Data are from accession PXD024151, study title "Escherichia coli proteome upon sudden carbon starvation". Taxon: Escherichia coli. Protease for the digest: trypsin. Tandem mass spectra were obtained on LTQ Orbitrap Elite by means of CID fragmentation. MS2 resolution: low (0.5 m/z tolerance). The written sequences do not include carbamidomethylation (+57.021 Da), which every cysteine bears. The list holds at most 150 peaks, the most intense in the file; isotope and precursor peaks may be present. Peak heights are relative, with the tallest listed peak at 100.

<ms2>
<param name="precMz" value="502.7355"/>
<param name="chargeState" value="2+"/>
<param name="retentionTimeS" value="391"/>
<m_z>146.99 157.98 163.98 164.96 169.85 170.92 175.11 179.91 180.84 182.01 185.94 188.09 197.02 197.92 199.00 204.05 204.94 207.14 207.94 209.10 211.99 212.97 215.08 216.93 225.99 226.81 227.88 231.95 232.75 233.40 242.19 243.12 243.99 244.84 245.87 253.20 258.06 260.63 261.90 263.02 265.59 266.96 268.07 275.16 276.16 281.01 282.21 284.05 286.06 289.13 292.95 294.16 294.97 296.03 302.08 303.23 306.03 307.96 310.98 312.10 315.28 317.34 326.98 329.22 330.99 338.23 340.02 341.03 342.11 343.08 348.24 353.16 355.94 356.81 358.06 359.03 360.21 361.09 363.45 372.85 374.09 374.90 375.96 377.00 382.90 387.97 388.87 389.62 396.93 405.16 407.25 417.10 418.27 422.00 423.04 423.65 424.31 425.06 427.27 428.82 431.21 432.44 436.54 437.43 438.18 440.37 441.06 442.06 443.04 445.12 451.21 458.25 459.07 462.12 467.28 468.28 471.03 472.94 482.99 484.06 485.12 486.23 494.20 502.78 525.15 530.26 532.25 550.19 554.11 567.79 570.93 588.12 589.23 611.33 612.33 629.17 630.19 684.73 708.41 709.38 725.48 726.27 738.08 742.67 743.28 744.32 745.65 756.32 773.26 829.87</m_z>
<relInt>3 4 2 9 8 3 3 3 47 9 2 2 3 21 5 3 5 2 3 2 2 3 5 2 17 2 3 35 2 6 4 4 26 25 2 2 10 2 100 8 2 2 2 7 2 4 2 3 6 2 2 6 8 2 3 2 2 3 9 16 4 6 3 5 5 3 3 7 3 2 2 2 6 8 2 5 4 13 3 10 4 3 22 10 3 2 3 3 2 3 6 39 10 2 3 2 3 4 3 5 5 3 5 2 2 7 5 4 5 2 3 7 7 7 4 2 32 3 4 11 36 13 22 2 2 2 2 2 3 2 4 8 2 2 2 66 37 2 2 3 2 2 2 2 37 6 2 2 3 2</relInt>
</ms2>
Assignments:
y(2): 231.95
y(4): 417.10
y(6): 629.17
y(7): 743.28
b(2): 261.90
b(3): 375.96
b(5): 588.12
b(7): 773.26
b(2)-H2O: 243.99
b(3)-NH3: 359.03
y(4) 13C: 418.27
b(5) 13C: 589.23
y(7) 13C: 744.32
Potential peptides:
1. NM[+15.9949]NPDGKGR [0.99]
Mods: oxidation on M2; Calculated monoisotopic mass: 1003.4505 Da; Share of listed intensity explained: 33%; Backbone bonds with an ion: 4 of 8; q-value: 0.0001; Protein: Large ribosomal subunit assembly factor BipA (bipA, P0A3B3); Position in protein: 428-436; Neutral mass: 1003.456 Da